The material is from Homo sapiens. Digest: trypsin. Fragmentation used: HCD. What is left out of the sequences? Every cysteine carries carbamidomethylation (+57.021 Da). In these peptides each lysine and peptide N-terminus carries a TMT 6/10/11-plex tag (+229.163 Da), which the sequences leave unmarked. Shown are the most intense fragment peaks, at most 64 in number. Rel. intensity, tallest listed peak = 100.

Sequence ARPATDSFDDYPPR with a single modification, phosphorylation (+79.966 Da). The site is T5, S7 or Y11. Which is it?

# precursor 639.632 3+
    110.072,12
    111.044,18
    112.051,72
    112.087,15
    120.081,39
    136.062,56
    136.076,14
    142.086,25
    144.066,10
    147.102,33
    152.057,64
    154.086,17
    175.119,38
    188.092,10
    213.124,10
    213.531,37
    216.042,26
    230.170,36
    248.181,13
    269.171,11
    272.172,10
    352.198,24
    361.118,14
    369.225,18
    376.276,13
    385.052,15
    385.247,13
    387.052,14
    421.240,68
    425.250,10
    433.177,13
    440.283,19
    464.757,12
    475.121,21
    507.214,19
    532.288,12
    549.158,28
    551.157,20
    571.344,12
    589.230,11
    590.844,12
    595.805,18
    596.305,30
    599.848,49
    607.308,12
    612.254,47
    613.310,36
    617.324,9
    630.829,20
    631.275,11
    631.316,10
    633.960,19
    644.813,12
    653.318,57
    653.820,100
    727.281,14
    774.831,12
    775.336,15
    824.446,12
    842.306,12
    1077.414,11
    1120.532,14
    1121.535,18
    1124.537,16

The ion evidence from b9++ at 595.805, y4+ at 612.254 and b10++ at 653.318 matches a modified Y11 and not a modification on S7. Agreement with b6++ at 421.240, y4+ at 612.254 and b10++ at 653.318 is found for Y11 but not for T5. Site = Y11; peptide = ARPATDSFDDY(ph)PPR.

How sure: 99%
Assigned peaks: 112.087 imm R-NH3; 120.081 imm F; 136.076 imm Y; 175.119 y1+; 216.042 imm Y(ph); 230.170 cleaved tag; 269.171 b3-NH3++; 272.172 y2+; 352.198 y3-NH3+; 369.225 y3+; 421.240 b6++; 440.283 b2-NH3+; 464.757 b7++; 595.805 b9++; 612.254 y4+; 633.960 precursor-NH3+++; 653.318 b10++; 727.281 y5+; 774.831 b11++; 775.336 b11++ isotope; 824.446 b6-NH3+; 842.306 y6+